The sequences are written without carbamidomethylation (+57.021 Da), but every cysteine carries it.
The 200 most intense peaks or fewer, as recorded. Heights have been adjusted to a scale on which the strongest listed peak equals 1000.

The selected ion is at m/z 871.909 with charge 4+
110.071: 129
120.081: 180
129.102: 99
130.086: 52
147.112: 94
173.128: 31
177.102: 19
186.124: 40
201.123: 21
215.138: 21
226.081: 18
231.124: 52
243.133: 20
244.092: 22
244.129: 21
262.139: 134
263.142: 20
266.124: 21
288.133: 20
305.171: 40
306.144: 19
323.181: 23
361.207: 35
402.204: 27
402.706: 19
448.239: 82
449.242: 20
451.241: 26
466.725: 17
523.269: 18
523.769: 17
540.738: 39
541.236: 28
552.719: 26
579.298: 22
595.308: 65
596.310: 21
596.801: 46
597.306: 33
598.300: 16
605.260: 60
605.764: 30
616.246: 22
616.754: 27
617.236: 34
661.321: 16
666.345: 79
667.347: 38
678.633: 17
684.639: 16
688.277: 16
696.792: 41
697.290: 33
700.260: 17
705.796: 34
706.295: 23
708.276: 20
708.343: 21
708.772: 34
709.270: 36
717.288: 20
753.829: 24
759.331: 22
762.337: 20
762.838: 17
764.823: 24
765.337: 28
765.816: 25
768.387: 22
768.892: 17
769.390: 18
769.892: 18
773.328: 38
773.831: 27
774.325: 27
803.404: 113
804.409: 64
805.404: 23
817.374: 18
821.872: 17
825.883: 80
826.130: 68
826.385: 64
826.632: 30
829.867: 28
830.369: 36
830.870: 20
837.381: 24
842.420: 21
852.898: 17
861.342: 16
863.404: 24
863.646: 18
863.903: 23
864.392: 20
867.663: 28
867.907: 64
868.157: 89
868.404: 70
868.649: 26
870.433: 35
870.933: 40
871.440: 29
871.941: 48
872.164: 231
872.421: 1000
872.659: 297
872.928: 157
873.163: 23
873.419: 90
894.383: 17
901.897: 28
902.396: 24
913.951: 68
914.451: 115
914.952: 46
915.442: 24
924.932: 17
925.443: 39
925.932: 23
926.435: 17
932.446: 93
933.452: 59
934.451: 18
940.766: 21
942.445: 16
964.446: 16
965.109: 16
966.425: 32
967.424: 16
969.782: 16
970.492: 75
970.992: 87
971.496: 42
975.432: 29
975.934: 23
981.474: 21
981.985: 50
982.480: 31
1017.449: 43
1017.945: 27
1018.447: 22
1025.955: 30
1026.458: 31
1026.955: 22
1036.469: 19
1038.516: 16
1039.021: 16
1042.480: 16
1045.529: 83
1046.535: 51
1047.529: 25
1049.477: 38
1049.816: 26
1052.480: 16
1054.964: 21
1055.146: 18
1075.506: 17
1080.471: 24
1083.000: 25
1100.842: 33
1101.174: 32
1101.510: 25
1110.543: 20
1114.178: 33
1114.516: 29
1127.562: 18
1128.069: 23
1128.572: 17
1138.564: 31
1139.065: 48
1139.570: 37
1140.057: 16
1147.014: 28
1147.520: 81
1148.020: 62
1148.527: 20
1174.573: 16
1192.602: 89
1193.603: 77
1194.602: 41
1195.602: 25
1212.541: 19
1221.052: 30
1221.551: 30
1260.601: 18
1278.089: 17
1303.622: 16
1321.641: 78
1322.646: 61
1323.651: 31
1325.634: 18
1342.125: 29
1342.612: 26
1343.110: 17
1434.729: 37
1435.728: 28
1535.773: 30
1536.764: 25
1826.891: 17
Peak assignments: no assignments
Suggested sequence: none found

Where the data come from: Sample conditions: organism: Glycine max; material: soybean protein isolate; extract: alkaline extraction, acid precipitation, soluble at pH 7.2, ultrafiltration 3 kDa. Digestion of the proteins employed trypsin. The spectra come from Orbitrap Exploris 480, and fragmentation was by HCD.